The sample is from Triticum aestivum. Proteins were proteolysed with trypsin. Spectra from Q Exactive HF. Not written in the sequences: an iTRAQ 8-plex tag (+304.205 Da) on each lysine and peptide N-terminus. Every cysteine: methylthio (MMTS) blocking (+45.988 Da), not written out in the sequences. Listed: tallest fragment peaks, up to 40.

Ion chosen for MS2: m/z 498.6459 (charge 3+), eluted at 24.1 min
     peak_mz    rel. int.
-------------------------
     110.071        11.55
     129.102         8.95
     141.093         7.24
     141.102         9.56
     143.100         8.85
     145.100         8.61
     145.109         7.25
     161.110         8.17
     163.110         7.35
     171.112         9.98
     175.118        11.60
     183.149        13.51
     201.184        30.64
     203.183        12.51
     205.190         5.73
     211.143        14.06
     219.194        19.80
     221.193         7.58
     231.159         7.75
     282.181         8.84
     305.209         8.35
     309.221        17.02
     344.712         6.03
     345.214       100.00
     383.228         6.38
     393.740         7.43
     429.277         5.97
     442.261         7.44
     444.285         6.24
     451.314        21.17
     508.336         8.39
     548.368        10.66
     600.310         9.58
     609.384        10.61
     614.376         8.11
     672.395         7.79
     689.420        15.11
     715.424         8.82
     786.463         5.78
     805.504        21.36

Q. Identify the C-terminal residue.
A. Lysine, K.

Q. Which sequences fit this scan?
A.
- RLDPVTGK [near certain, 99%]

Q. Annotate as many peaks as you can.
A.
m/z 231.16: b1++
m/z 305.21: tag ion
m/z 345.21: b3++
m/z 393.74: b4++
m/z 451.31: y1
m/z 508.34: y2
m/z 609.38: y3
m/z 672.40: b3-NH3
m/z 689.42: b3
m/z 805.50: y5

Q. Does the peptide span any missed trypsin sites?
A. 1 altogether: after R1.

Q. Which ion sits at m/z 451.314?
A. The peak at m/z 451.314 comes from y1, that is, the last residue (K), charge 1+.